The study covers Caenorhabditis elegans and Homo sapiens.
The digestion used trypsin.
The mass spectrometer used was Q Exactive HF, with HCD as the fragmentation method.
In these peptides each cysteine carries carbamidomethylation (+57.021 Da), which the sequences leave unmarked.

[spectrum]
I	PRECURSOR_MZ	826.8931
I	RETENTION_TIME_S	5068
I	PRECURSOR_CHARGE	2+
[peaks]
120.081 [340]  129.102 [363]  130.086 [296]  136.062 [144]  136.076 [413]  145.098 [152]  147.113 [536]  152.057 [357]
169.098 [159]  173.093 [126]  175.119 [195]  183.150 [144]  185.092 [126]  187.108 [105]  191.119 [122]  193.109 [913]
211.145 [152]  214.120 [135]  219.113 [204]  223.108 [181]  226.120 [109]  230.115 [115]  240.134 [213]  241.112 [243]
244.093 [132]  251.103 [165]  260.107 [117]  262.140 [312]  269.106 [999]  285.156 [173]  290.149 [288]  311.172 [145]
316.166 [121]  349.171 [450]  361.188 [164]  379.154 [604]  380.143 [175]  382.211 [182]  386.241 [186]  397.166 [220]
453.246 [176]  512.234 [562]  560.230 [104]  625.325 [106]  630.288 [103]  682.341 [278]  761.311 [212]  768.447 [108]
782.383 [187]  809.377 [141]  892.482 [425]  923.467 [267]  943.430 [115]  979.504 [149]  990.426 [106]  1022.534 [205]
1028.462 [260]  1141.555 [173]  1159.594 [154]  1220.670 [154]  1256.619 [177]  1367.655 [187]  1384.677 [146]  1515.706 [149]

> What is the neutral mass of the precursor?
With 1.00728 as the proton mass, (m/z − 1.00728) × 2 = 1651.772 Da.

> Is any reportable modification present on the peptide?
No, nothing to report.

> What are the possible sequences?
HMQYNSPLGIYSDK (prob. 99%)

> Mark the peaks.
b(2) at 269.106; b(3)-18 at 379.154; y(4) at 512.234; y(1) at 147.113; y(3) at 349.171; y(8) at 892.482; imm. Y at 136.076; y(1)-18 at 129.102; y(2) at 262.140; y(1)-17 at 130.086; y(6) at 682.341; b(9) at 1028.462; a(2) at 241.112; b(3) at 397.166; b(6) at 761.311; y(12)-17 at 1367.655; int YS-28 at 223.108; y(11) at 1256.619; b(3)-17 at 380.143; b(10) at 1141.555; int YS at 251.103; int PL at 211.145; y(13) at 1515.706; y(9) at 979.504; y(12) at 1384.677; int PL-28 at 183.150; int SP at 185.092; int MQ at 260.107; y(5) at 625.325; b(4) at 560.230

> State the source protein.
PDZ and LIM domain protein Zasp (alp-1, G5EFL5, Caenorhabditis elegans), residues 140 to 153.

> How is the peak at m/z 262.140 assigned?
m/z 262.140 = y(2); the last 2 residues (DK), charge 1+.

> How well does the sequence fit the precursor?
theoretical_mz=826.8905; error=+3.1 ppm.